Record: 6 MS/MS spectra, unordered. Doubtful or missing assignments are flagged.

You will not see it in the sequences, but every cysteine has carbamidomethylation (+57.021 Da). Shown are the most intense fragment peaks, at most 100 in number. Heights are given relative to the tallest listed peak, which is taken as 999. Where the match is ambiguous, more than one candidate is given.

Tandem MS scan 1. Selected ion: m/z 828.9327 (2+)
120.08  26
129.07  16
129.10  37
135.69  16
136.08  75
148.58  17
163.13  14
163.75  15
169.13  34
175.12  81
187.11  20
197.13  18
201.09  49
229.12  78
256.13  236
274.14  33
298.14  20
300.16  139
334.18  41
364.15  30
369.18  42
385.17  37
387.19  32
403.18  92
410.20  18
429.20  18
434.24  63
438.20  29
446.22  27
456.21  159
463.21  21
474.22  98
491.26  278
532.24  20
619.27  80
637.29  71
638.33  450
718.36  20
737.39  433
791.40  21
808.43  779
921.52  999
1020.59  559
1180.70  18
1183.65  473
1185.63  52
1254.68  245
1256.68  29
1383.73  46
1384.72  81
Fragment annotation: 175.12 y1, 434.24 y4, 491.26 y5, 638.33 y6, 737.39 y7, 808.43 y8, 921.52 y9, 1020.59 y10, 1183.65 y11, 1254.68 y12, 1383.73 y13, 274.14 b3, 403.18 b4, 474.22 b5, 637.29 b6, 791.40 y8-NH3, 256.13 b3-H2O, 385.17 b4-H2O, 456.21 b5-H2O, 619.27 b6-H2O, 187.11 internal SV, 201.09 internal EA, 229.12 internal VE, 300.16 internal VEA, 334.18 internal AYV, 364.15 internal EAY, 387.19 internal SVEA, 120.08 immonium F, 136.08 immonium Y
Putative peptide: SSVEAYVLAVFGGTTR
Assignment confidence: 0.99
Precursor error: -0.6 ppm; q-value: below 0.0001; Protein match: Phosphoglycolate phosphatase (NVIE_025560, A0A060HTQ2); Protein's organism: Nitrososphaera viennensis; Measured neutral mass: 1655.851 Da

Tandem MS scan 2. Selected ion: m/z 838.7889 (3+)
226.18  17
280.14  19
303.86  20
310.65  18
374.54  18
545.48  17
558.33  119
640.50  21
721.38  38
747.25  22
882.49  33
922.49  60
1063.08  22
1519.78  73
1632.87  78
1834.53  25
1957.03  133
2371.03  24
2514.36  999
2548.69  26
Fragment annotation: 558.33 y6, 882.49 y9, 280.14 b3, 721.38 b7, 1519.78 b15, 1632.87 b16, 1957.03 b19, 2514.36 prec
Putative peptide: AAHAVRDGATRLNGEIPINPSGGLK
Assignment confidence: 0.60
Measured neutral mass: 2513.345 Da

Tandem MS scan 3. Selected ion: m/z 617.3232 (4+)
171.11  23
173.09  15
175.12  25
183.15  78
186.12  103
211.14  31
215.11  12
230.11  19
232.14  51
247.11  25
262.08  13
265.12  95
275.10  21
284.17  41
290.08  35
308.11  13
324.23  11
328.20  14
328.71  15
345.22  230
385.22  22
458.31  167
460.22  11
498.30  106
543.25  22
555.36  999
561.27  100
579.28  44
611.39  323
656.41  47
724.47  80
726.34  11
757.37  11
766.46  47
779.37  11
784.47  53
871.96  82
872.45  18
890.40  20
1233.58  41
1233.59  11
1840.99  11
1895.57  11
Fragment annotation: 175.12 y1, 232.14 y2, 345.22 y3, 458.31 y4, 555.36 y5, 656.41 y6, 328.71 y6++, 784.47 y8, 579.28 b5, 215.11 y2-NH3, 328.20 y3-NH3, 766.46 y8-H2O, 275.10 b2-H2O, 460.22 b4-H2O, 561.27 b5-H2O, 265.12 a2, 171.11 internal LG, 173.09 internal AT, 183.15 internal PI-CO, 186.12 internal GK, 211.14 internal PI, 230.11 internal TGA, 290.08 internal CE, 308.11 internal FC, 324.23 internal PIL
Putative peptide: EYGKTPVEKFCELTGATPILGR
Assignment confidence: 0.90
Precursor error: +0.5 ppm; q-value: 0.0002; Protein match: Small ribosomal subunit protein uS2 (rps2p, A0A060HFP8); Protein's organism: Nitrososphaera viennensis; Measured neutral mass: 2465.264 Da

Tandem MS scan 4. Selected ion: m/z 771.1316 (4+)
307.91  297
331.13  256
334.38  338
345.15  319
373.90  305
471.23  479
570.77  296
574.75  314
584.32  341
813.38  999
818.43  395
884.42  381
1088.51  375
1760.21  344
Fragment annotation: 818.43 y14++, 471.23 b4, 584.32 b5, 813.38 b7, 884.42 b8
Putative peptide: RDQALNDATEGQFGEEPRPEVRPNVEK
Assignment confidence: 0.60
Measured neutral mass: 3080.497 Da

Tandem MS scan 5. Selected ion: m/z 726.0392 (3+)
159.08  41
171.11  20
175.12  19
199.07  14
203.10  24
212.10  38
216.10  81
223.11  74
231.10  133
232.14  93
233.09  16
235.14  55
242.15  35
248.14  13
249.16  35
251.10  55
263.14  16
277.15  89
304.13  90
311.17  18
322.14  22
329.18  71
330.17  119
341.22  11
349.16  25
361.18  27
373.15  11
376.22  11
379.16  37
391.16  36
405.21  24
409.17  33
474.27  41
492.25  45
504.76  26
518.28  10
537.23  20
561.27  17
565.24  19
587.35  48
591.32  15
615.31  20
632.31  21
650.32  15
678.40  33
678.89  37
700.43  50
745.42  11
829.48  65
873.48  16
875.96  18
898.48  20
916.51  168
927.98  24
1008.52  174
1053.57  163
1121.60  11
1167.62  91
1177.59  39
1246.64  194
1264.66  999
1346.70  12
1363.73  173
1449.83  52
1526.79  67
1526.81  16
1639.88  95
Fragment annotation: 175.12 y1, 232.14 y2, 361.18 y3, 474.27 y4, 587.35 y5, 700.43 y6, 829.48 y7, 916.51 y8, 1053.57 y9, 1167.62 y10, 1264.66 y11, 1363.73 y12, 1526.79 y13, 1639.88 y14, 927.98 y16++, 159.08 b2, 322.14 b3, 409.17 b4, 537.23 b5, 650.32 b6, 518.28 y9-H2O++, 1246.64 y11-H2O, 1346.70 y12-NH3, 875.96 y15-NH3++, 304.13 b3-H2O, 391.16 b4-H2O, 632.31 b6-H2O, 212.10 internal PN, 216.10 internal SQ, 223.11 internal SY-CO, 233.09 internal SY-H2O, 235.14 internal YV-CO, 242.15 internal QL, 249.16 internal LY-CO, 251.10 internal SY, 263.14 internal YV, 277.15 internal LY, 311.17 internal VPN, 329.18 internal SQL, 330.17 internal SEI, 349.16 internal PNH, 376.22 internal LYV, 379.16 internal YSQ, 405.21 internal QLY, 492.25 internal YSQL, 565.24 internal PNHSE
Putative peptide: ASYSQLYVPNHSEIIIEGR
Assignment confidence: 0.99
Precursor error: -0.1 ppm; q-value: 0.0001; Protein match: Anhydromevalonate phosphate decarboxylase (NVIE_013060, A0A060HPR1); Protein's organism: Nitrososphaera viennensis; Measured neutral mass: 2175.096 Da

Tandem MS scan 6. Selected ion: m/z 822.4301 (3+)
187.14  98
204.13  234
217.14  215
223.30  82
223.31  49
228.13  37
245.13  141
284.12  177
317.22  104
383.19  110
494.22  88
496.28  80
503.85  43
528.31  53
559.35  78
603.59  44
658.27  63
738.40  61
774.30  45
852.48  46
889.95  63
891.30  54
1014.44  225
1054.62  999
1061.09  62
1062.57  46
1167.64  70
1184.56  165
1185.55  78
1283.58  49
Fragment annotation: 204.13 y2, 317.22 y3, 559.35 y5, 1054.62 y10, 1014.44 b8, 1184.56 b10, 228.13 internal VQ, 284.12 internal PGE, 383.19 internal PGEV, 496.28 internal PGEVI, 658.27 internal PHYME
Putative peptide: LDPHYMEQIGVQPGEVIEIIGK
Assignment confidence: 0.90
Precursor error: +0.5 ppm; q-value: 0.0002; Protein match: AAA family ATPase, CDC48 subfamily (cdc48-1, A0A060HGR4); Protein's organism: Nitrososphaera viennensis; Measured neutral mass: 2464.268 Da

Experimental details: Species: Nitrososphaera viennensis EN76. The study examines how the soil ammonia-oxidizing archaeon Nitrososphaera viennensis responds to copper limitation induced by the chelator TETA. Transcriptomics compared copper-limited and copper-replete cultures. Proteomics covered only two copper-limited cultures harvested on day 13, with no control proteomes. Proteins were cut into peptides with trypsin. The measurements were made on Q Exactive Plus. Fragment peaks have been charge-reduced to 1+ wherever their charge could be determined.